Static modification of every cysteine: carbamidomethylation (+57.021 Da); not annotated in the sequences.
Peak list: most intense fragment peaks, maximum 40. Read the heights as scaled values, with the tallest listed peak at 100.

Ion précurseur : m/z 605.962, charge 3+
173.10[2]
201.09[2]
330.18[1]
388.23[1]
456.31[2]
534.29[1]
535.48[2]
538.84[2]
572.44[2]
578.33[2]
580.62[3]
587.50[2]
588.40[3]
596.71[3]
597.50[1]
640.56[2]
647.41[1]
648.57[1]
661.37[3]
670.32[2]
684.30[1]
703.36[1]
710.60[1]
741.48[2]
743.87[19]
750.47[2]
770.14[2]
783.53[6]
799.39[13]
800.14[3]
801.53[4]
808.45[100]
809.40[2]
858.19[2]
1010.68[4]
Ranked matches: {"TVEFEPYEHIDGMIK(+8)": "99%"}
Modified residues: a heavy SILAC label on K15 | Chemical formula: C76[13C]6H122N16[15N]2O26S | Theoretical neutral mass: 1814.8640 Da | Share of listed intensity explained: 74% | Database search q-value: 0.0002 | Precursor neutral mass: 1814.864 Da | Residues the ladder does not order: E5-K15
Fragment assignments: 808.45 [y(13)++] | 743.87 [y(12)++] | 799.39 [y(13)-H2O++] | 588.40 [b(5)-H2O] | 661.37 [y(11)-H2O++] | 596.71 [y(10)-H2O++] | 858.19 [y(14)++] | 670.32 [y(11)++] | 201.09 [b(2)]

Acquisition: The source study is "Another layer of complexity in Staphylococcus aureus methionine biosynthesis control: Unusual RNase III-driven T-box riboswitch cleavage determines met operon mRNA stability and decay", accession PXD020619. The sample material stems from Staphylococcus aureus subsp. aureus str. Newman. The sample: strain: Newman; material: cells; medium: chemically defined medium without methionine; treatment: methionine addition after methionine deprivation; dose: 10 mM methionine. Digest: trypsin. Expect fragment mass errors of up to 0.5 m/z.